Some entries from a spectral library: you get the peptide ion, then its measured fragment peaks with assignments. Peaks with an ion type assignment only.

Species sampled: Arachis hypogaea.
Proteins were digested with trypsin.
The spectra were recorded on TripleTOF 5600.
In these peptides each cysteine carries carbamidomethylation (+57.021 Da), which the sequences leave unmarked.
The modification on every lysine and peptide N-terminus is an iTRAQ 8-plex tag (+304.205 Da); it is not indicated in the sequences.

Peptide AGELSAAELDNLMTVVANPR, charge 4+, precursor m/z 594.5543
  (104.053,9) (M immonium)
  (159.076,13) (internal SA)
  (173.130,15) (internal LS-CO)
  (175.119,18) (y1)
  (183.115,14) (internal LS-H2O)
  (201.088,16) (internal AE)
  (201.123,16) (internal LS)
  (230.080,15) (internal DN)
  (255.148,43) (y2-NH3)
  (272.172,23) (y2)
  (305.215,16) (tag ion)
  (343.160,19) (internal LDN)
  (369.185,17) (y3-NH3)
  (376.246,41) (b1)
  (386.209,11) (y3)
  (433.276,31) (b2)
  (457.255,54) (y4)
  (556.323,92) (y5)
  (562.306,100) (b3)
  (655.399,21) (y6)
  (675.401,22) (b4)
  (744.413,58) (b5-H2O)
  (756.436,87) (y7)
  (762.428,10) (b5)
  (815.456,12) (b6-H2O)
  (833.459,19) (b6)
  (869.457,9) (y8-H2O)
  (887.487,37) (y8)
  (904.519,13) (b7)
  (1033.559,24) (b8)
Posterior probability: 99%

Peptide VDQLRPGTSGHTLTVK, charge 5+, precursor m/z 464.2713
  (110.073,100) (H immonium)
  (305.214,19) (tag ion)
  (404.283,27) (b1)
  (451.319,50) (y1)
  (519.317,19) (b2)
  (550.381,9) (y2)
  (644.362,19) (y10-NH3++)
  (647.366,9) (b3)
  (649.359,8) (b10-H2O++)
  (651.431,16) (y3)
  (1315.721,37) (b10)
  (1452.773,17) (b11)
Posterior probability: 99%

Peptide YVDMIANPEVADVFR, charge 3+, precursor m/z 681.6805
  (136.076,100) (Y immonium)
  (175.119,52) (y1)
  (421.253,38) (y3)
  (440.281,29) (a1)
  (468.278,98) (b1)
  (536.287,36) (y4)
  (706.379,62) (y6)
  (813.423,41) (b4)
  (817.413,28) (y7-H2O)
  (926.490,34) (b5)
  (932.480,64) (y8)
  (1046.520,31) (y9)
  (1111.575,39) (b7)
Posterior probability: 99%

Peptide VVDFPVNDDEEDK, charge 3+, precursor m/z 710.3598
  (311.172,12) (internal PVN)
  (404.277,74) (b1)
  (426.203,10) (internal PVND)
  (451.310,58) (y1)
  (503.353,32) (b2)
  (566.355,20) (y2)
  (618.384,100) (b3)
  (695.388,36) (y3)
  (737.451,27) (a4)
  (765.457,59) (b4)
  (806.411,11) (y4-H2O)
  (824.432,13) (y4)
  (961.566,30) (b6)
Posterior probability: 99%

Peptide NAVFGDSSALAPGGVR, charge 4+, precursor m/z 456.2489
  (158.090,14) (y1-NH3)
  (175.120,55) (y1)
  (212.104,24) (internal PGG)
  (305.211,56) (tag ion)
  (313.198,15) (y3-H2O)
  (371.200,14) (y4-NH3)
  (388.226,30) (y4)
  (391.261,12) (a1)
  (419.251,81) (b1)
  (462.295,29) (a2)
  (485.287,100) (y5)
  (490.292,77) (b2)
  (556.325,22) (y6)
  (589.354,63) (b3)
  (740.437,19) (y8)
  (827.474,15) (y9)
  (914.495,12) (y10)
  (1064.517,14) (b8-H2O)
Posterior probability: 99%